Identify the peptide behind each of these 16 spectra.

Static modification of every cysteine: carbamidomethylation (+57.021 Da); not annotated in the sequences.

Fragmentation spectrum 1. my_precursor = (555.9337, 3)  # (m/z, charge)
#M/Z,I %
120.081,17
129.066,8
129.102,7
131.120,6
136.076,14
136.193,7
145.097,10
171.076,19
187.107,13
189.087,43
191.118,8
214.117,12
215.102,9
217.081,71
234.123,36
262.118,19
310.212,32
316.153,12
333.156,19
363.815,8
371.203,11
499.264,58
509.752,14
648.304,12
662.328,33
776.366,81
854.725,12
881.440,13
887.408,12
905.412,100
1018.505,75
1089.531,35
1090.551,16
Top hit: TDVNFALENYGAHSK - very strong, 99%
Cleavages seen: 9 of 14
Peak identities: y3 (371.203), y5 (499.264), y6 (662.328), y7 (776.366), y8 (905.412), y9 (1018.505), y9++ (509.752), y10 (1089.531), b2 (217.081), b3 (316.153), b6 (648.304), y1-H2O (129.102), y8-H2O (887.408), a2 (189.087), GA internal (129.066), DV-CO internal (187.107), VN internal (214.117), DV internal (215.102), NF-CO internal (234.123), NF internal (262.118), NFA internal (333.156), F immonium (120.081), Y immonium (136.076)

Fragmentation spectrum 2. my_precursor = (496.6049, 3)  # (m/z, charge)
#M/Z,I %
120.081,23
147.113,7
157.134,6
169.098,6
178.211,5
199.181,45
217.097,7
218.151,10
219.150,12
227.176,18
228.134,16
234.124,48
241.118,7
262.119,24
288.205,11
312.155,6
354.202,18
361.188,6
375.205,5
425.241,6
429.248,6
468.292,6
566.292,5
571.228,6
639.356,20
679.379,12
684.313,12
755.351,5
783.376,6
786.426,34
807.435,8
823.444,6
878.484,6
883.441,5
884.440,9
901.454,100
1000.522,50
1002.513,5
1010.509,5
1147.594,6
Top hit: ILNFVDFGNHIAK - very strong, 99%
Cleavages seen: 9 of 12
Peak identities: y1 (147.113), y2 (218.151), y4 (468.292), y6 (639.356), y7 (786.426), y8 (901.454), y9 (1000.522), y10 (1147.594), b2 (227.176), y8-H2O (883.441), b9-H2O (1002.513), a2 (199.181), LN internal (228.134), NF-CO internal (234.124), NF internal (262.119), NFV internal (361.188), LNF internal (375.205), F immonium (120.081)

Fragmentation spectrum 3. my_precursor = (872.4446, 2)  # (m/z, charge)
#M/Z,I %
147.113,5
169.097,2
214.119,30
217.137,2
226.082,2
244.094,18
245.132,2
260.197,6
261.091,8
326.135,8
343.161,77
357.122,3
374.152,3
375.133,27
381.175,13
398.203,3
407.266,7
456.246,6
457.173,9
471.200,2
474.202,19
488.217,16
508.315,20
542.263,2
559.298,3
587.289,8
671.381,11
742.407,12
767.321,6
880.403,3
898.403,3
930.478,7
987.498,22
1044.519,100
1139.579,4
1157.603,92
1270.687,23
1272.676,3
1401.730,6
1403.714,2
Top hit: VNEMIIGGGMAYTFLK - very strong, 99%
Cleavages seen: 13 of 15
Peak identities: y1 (147.113), y2 (260.197), y3 (407.266), y4 (508.315), y5 (671.381), y6 (742.407), y8 (930.478), y9 (987.498), y10 (1044.519), y11 (1157.603), y12 (1270.687), y13 (1401.730), b2 (214.119), b3 (343.161), b4 (474.202), b5 (587.289), b3-NH3 (326.135), b4-NH3 (457.173), MI-CO internal (217.137), NE-H2O internal (226.082), NE internal (244.094), MI internal (245.132), EM internal (261.091), NEM-H2O internal (357.122), NEM internal (375.133), NEMI internal (488.217)

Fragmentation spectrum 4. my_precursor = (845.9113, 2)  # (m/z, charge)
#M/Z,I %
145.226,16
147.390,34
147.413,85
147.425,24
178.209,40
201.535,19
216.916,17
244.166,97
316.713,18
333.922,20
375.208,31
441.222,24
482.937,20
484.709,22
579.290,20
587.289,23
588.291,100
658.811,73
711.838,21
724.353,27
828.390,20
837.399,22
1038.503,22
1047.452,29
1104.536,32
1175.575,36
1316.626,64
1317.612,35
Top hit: GLVMDHGTRHPDMPK - strong, 90%
Cleavages seen: 6 of 14
Peak identities: y2 (244.166), y3 (375.208), y5 (587.289), y6 (724.353), y9 (1038.503), y10 (1175.575), y10++ (588.291), b10 (1104.536), b12 (1316.626), b12++ (658.811), y10-H2O++ (579.290), prec-NH3++ (837.399)

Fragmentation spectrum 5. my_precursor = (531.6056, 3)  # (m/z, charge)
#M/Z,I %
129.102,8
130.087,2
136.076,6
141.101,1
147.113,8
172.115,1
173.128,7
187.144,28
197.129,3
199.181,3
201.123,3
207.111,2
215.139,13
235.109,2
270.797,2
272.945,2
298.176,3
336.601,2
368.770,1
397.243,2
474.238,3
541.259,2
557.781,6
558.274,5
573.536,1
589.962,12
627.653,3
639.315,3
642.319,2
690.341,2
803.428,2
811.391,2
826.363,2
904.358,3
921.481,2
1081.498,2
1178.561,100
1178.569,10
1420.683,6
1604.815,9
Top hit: TLTVPCM(+15.99)DAEALKK - strong, 90%
Cleavages seen: 6 of 13
Peak identities: y1 (147.113), y8 (921.481), y9 (1081.498), y9++ (541.259), y10 (1178.561), y11++ (639.315), b2 (215.139), y1-H2O (129.102), y1-NH3 (130.087), b2-H2O (197.129), b3-H2O (298.176), b4-H2O (397.243), a2 (187.144), TV-CO internal (173.128), TV internal (201.123)

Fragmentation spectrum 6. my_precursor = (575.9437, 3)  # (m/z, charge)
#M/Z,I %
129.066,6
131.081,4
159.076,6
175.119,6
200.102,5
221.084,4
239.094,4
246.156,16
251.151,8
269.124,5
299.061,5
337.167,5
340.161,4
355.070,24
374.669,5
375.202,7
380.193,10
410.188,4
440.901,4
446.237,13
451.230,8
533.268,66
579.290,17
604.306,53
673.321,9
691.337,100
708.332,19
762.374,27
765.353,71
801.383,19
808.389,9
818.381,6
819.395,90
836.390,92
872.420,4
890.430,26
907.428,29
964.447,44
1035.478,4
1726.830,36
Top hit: IHEAQEGAAGASASAEAR - very strong, 99%
Cleavages seen: 16 of 17
Peak identities: y1 (175.119), y2 (246.156), y3 (375.202), y4 (446.237), y5 (533.268), y6 (604.306), y7 (691.337), y8 (762.374), y9 (819.395), y10 (890.430), b2 (251.151), b3 (380.193), b4 (451.230), b5 (579.290), b6 (708.332), b7 (765.353), b8 (836.390), b9 (907.428), b10 (964.447), b11 (1035.478), y7-H2O (673.321), y7-H2O++ (337.167), y9-H2O (801.383), y10-H2O (872.420), b7-NH3++ (374.669), b8-H2O (818.381), b8-NH3++ (410.188), GA internal (129.066), AS-CO internal (131.081), AS internal (159.076), AQ internal (200.102)

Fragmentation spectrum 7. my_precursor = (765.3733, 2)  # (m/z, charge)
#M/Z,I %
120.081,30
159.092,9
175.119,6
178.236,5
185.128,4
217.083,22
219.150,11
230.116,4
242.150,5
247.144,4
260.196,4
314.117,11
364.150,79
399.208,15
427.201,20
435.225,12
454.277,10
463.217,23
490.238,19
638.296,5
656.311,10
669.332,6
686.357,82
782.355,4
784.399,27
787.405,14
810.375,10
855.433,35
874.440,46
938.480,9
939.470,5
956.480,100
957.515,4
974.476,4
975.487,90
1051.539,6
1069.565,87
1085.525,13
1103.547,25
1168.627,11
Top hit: (-17.03)-QMALQTSTPVSNNR - very strong, 99%
Cleavages seen: 8 of 13
Peak identities: y1 (175.119), y4 (490.238), y6 (686.357), y7 (787.405), y8 (874.440), y9 (975.487), y10 (1103.547), b3 (314.117), b4 (427.201), b6 (656.311), y6-NH3 (669.332), y10-H2O (1085.525), b6-H2O (638.296), a4 (399.208)

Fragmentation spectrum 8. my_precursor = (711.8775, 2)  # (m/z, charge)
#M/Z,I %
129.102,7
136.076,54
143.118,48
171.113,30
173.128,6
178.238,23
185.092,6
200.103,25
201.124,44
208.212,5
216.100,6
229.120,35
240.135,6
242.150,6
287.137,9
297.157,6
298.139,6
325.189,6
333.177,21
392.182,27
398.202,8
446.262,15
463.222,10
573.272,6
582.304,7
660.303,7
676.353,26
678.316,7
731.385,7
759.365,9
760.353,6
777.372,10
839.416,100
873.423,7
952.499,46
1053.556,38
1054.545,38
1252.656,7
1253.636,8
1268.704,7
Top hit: GIAQTIYTEIADK - very strong, 99%
Cleavages seen: 8 of 12
Peak identities: y3 (333.177), y4 (446.262), y6 (676.353), y7 (839.416), y8 (952.499), y9 (1053.556), b2 (171.113), b3 (242.150), y1-H2O (129.102), y10-H2O++ (582.304), a2 (143.118), AQ internal (200.103), Y immonium (136.076)

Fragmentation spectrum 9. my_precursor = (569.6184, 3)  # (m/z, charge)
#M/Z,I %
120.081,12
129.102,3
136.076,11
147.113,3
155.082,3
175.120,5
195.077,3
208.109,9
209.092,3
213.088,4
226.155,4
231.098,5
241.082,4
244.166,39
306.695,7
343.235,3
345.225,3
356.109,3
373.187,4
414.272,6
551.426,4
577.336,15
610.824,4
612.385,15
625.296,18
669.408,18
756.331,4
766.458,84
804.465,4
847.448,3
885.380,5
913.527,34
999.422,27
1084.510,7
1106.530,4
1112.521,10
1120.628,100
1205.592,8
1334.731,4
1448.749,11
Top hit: EEDLRMEGGLYAVPK - very strong, 99%
Cleavages seen: 8 of 14
Peak identities: y1 (147.113), y2 (244.166), y3 (343.235), y4 (414.272), y5 (577.336), y8 (804.465), y11++ (610.824), y13 (1448.749), y1-H2O (129.102), y2-H2O (226.155), b2-H2O (241.082), b3-H2O (356.109), b5-H2O (625.296), b6-H2O (756.331), b7-H2O (885.380), b9-H2O (999.422), a2 (231.098), Y immonium (136.076)

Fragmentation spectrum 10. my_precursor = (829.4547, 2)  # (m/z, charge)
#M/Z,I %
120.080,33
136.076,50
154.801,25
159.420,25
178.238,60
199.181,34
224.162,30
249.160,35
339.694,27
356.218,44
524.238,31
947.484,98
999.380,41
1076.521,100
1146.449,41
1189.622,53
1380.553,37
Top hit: ILEILESSSPLTEAR - strong, 90%
Cleavages seen: 4 of 14
Peak identities: y9 (947.484), y10 (1076.521), y11 (1189.622), b3 (356.218), a2 (199.181)

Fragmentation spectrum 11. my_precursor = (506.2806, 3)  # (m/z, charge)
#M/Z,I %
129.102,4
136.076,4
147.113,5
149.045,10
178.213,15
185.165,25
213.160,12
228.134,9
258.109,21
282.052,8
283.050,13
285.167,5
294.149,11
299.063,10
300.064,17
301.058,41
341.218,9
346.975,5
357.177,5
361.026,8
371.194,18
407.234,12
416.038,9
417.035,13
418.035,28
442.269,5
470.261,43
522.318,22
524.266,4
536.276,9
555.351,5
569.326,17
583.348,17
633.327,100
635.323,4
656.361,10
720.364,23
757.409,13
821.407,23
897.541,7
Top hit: IVQEILTSPELM(+15.99)K - very strong, 99%
Cleavages seen: 11 of 12
Peak identities: y1 (147.113), y2 (294.149), y3 (407.234), y4 (536.276), y5 (633.327), y6 (720.364), y7 (821.407), b2 (213.160), b3 (341.218), b4 (470.261), b5 (583.348), y1-H2O (129.102), y5-CH4SO (569.326), y6-CH4SO (656.361), y7-CH4SO (757.409), a2 (185.165), a4 (442.269), a5 (555.351), VQ internal (228.134), QE internal (258.109), VQE internal (357.177), QEI internal (371.194)

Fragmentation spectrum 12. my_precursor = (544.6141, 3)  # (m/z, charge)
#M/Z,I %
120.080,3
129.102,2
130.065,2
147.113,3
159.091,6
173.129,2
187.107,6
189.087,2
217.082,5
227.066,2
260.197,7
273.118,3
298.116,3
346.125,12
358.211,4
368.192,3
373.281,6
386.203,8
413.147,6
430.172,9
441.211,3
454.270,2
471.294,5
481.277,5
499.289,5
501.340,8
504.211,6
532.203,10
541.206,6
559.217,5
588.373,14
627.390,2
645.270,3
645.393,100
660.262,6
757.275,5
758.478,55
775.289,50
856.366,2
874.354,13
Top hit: TDEWQDVLGSGALLK - very strong, 99%
Cleavages seen: 12 of 14
Peak identities: y1 (147.113), y2 (260.197), y3 (373.281), y5 (501.340), y6 (588.373), y7 (645.393), y8 (758.478), b2 (217.082), b3 (346.125), b4 (532.203), b5 (660.262), b6 (775.289), b7 (874.354), y1-H2O (129.102), b6-H2O (757.275), a2 (189.087), a4 (504.211), GSGA internal (273.118), WQD internal (430.172), DEWQ internal (559.217), W immonium (159.091)

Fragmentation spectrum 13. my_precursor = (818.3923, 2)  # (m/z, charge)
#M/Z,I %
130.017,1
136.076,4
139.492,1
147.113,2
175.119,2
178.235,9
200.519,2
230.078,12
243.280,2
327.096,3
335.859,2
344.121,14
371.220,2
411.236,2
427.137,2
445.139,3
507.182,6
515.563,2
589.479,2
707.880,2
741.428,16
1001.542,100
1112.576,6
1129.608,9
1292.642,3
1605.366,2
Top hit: DNNYQPYPLEQVR - very strong, 99%
Cleavages seen: 6 of 12
Peak identities: y1 (175.119), y6 (741.428), y6++ (371.220), y8 (1001.542), y9 (1129.608), y10 (1292.642), b2 (230.078), b3 (344.121), b4 (507.182), y9-NH3 (1112.576), b3-NH3 (327.096), Y immonium (136.076)

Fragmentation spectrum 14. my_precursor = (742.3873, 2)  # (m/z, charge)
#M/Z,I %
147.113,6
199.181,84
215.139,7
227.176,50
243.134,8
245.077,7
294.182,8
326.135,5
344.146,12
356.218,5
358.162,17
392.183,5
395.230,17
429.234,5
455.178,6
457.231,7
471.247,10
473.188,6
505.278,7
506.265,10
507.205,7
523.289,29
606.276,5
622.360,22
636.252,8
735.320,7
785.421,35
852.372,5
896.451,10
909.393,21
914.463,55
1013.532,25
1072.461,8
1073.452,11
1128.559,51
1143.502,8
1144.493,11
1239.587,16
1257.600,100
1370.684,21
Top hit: ILEDVEYVQTFK - very strong, 99%
Cleavages seen: 11 of 11
Peak identities: y1 (147.113), y2 (294.182), y3 (395.230), y4 (523.289), y5 (622.360), y6 (785.421), y7 (914.463), y8 (1013.532), y9 (1128.559), y10 (1257.600), y11 (1370.684), b2 (227.176), b3 (356.218), b4 (471.247), y4-H2O (505.278), y4-NH3 (506.265), y7-H2O (896.451), y10-H2O (1239.587), a2 (199.181), LE-CO internal (215.139), LE internal (243.134), ED internal (245.077), EDV-H2O internal (326.135), EDV internal (344.146), LED internal (358.162), VEY internal (392.183), LEDV internal (457.231), EDVE internal (473.188)

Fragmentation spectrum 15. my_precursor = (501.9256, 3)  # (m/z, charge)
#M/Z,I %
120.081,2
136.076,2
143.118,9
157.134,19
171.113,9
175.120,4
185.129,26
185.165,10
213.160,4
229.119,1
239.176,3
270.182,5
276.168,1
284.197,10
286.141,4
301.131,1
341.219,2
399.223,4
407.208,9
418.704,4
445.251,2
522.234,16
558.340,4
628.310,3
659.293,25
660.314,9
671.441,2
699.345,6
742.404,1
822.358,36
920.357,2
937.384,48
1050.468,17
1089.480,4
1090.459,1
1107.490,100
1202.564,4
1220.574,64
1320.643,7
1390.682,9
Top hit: IAVLGLDYHDMTR - very strong, 99%
Cleavages seen: 12 of 12
Peak identities: y1 (175.120), y2 (276.168), y3 (407.208), y4 (522.234), y5 (659.293), y6 (822.358), y7 (937.384), y8 (1050.468), y9 (1107.490), y10 (1220.574), y12 (1390.682), b2 (185.129), b3 (284.197), y7-NH3 (920.357), y9-H2O (1089.480), y9-NH3 (1090.459), y10-H2O (1202.564), a2 (157.134), AV-CO internal (143.118), AV internal (171.113), VL-CO internal (185.165), VL internal (213.160), LD internal (229.119), VLG internal (270.182), GLD internal (286.141), YH internal (301.131), AVLG internal (341.219), LGLD internal (399.223), Y immonium (136.076)

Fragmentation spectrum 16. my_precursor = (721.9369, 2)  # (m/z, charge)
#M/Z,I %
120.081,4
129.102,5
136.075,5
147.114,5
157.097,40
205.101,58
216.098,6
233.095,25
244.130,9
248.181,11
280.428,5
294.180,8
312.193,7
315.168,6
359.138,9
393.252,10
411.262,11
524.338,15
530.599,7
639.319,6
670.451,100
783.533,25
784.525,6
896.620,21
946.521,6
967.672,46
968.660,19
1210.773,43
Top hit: TMSGVALIPITVIK - strong, 90%
Cleavages seen: 5 of 13
Peak identities: y1 (147.114), y6 (670.451), y7 (783.533), y8 (896.620), y12 (1210.773), b2 (233.095), y1-H2O (129.102), b4-H2O (359.138), a2 (205.101), GV internal (157.097), SGV internal (244.130), PIT-H2O internal (294.180), PIT internal (312.193), SGVA internal (315.168), PITV internal (411.262)

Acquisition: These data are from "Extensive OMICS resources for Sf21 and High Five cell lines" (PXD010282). The study covers Spodoptera frugiperda and Trichoplusia ni. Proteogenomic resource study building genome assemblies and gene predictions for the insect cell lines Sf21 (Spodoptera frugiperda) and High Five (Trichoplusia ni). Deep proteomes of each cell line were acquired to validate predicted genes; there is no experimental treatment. Cleavage enzyme: trypsin. Processing: isotope clusters collapsed and converted to charge 1; other peaks left as measured.